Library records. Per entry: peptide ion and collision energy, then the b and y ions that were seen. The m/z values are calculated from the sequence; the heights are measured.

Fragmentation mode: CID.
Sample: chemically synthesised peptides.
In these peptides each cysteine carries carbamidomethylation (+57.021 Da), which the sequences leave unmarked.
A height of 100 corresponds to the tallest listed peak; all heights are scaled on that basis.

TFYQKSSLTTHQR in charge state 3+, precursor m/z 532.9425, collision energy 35
175.119/1 y1
220.622/21 y3(2+)
249.123/8 b2
271.146/1 y4(2+)
303.178/3 y2
321.670/2 y5(2+)
378.190/2 b6(2+)
412.187/1 b3
421.728/1 y7(2+)
440.236/7 y3
465.244/4 y8(2+)
541.284/7 y4
593.320/7 y10(2+)
642.332/9 y5
647.825/1 b11(2+)
674.852/100 y11(2+)
748.386/5 y12(2+)
755.416/2 y6
842.448/2 y7
929.480/3 y8
955.488/2 b8

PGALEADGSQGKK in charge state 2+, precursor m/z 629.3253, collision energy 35
226.119/27 b3
275.208/2 y2
332.229/7 y3
339.203/18 b4
395.706/2 y8(2+)
460.288/5 y4
468.245/30 b5
516.770/3 y10(2+)
539.282/14 b6
547.320/9 y5
552.288/24 y11(2+)
556.273/6 b12(2+)
580.799/30 y12(2+)
604.341/100 y6
654.309/68 b7
711.331/2 b8
719.368/42 y7
790.405/73 y8
798.363/2 b9
919.448/59 y9
926.421/7 b10
983.443/4 b11
1032.532/17 y10
1103.569/4 y11
1111.538/17 b12
1160.591/6 y12

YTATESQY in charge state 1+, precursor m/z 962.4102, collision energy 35
310.140/3 y2
336.155/3 b3
397.172/9 y3
437.203/4 b4
526.214/5 y4
566.246/32 b5
627.262/22 y5
653.278/21 b6
698.299/23 y6
781.336/100 b7
799.347/5 y7

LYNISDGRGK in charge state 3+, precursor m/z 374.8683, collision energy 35
209.132/9 y4(2+)
277.155/11 b2
310.162/4 y6(2+)
366.704/6 y7(2+)
391.198/1 b3
423.725/100 y8(2+)
504.282/2 b4
505.257/32 y9(2+)
532.284/1 y5
619.316/5 y6
706.341/1 b6

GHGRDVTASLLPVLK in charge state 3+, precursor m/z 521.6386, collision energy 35
195.088/12 b2
228.663/9 y4(2+)
252.109/2 b3
260.197/17 y2
262.122/19 b5(2+)
285.205/3 y5(2+)
311.656/7 b6(2+)
341.747/5 y6(2+)
359.265/2 y3
362.180/40 b7(2+)
385.263/9 y7(2+)
397.699/76 b8(2+)
408.210/43 b4
420.781/5 y8(2+)
441.215/86 b9(2+)
456.318/97 y4
471.305/14 y9(2+)
497.757/55 b10(2+)
554.299/100 b11(2+)
569.402/69 y5
602.825/19 b12(2+)
622.306/9 b6
652.359/45 b13(2+)
656.403/14 y12(2+)
682.486/47 y6
684.914/64 y13(2+)
708.902/24 b14(2+)
723.353/14 b7
753.444/5 y14(2+)
769.518/50 y7
794.390/16 b8
840.555/14 y8
881.422/3 b9
941.603/7 y9
994.506/5 b10
1040.671/2 y10
1107.591/7 b11

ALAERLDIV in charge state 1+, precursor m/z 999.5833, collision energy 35
385.208/3 b4
541.309/8 b5
615.382/11 y5
654.393/3 b6
769.420/100 b7
815.462/1 y7
882.504/16 b8

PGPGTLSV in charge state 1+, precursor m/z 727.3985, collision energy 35
309.156/12 b4
318.202/2 y3
410.203/11 b5
523.287/31 b6
573.324/100 y6
610.320/26 b7
630.346/18 y7